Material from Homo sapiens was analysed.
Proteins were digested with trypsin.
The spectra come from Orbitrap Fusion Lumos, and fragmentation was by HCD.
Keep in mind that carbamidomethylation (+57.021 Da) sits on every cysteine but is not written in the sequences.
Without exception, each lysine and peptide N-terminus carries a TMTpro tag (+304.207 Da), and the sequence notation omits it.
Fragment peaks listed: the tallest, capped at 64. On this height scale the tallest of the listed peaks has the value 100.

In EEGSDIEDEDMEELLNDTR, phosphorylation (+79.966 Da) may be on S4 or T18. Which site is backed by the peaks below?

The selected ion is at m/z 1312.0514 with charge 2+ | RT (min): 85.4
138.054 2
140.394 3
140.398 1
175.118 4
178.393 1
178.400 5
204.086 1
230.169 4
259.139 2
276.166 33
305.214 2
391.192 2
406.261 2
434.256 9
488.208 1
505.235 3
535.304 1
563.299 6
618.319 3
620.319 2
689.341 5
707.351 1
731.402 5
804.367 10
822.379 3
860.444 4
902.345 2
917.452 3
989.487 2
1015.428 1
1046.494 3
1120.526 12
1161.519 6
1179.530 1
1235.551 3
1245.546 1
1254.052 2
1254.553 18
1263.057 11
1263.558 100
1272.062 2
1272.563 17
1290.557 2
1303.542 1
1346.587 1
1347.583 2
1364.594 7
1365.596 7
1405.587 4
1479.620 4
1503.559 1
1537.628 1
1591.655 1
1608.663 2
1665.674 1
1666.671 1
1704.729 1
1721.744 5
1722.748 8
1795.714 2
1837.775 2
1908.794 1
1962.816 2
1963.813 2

Site: S4. Peptide: EEGS(+79.97)DIEDEDMEELLNDTR. The ion evidence from y(2) at 276.166, y(9) at 1120.526 and y(11) at 1364.594 matches a modified S4 and not a modification on T18.

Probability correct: 99%
Marked peaks: [(276.166, "y(2)"), (1120.526, "y(9)"), (1263.057, "prec-H3PO4 2+"), (804.367, "b(5)-H3PO4"), (434.256, "b(1)"), (1722.748, "y(14) isotope"), (1365.596, "y(11) isotope"), (1364.594, "y(11)"), (563.299, "b(2)"), (1161.519, "b(8)-H3PO4"), (731.402, "y(6)"), (1721.744, "y(14)"), (689.341, "b(4)-H3PO4"), (175.118, "y(1)"), (1405.587, "b(10)-H3PO4"), (860.444, "y(7)"), (1479.620, "y(12)"), (618.319, "y(5)"), (917.452, "b(6)-H3PO4"), (1235.551, "y(10)"), (1046.494, "b(7)-H3PO4"), (505.235, "y(4)"), (902.345, "b(5)"), (406.261, "a(1)"), (1608.663, "y(13)"), (620.319, "b(3)"), (1963.813, "y(17)-H3PO4 isotope"), (305.214, "whole tag"), (1347.583, "y(11)-H2O isotope"), (1290.557, "b(9)-H3PO4"), (391.192, "y(3)"), (989.487, "y(8)"), (259.139, "y(2)-NH3"), (1962.816, "y(17)-H3PO4"), (535.304, "a(2)"), (1303.542, "prec-NH3 2+"), (1015.428, "b(6)"), (1346.587, "y(11)-H2O"), (1666.671, "b(12)-H3PO4 isotope"), (488.208, "y(4)-NH3"), (1503.559, "b(10)"), (1665.674, "b(12)-H3PO4"), (1704.729, "y(14)-NH3")]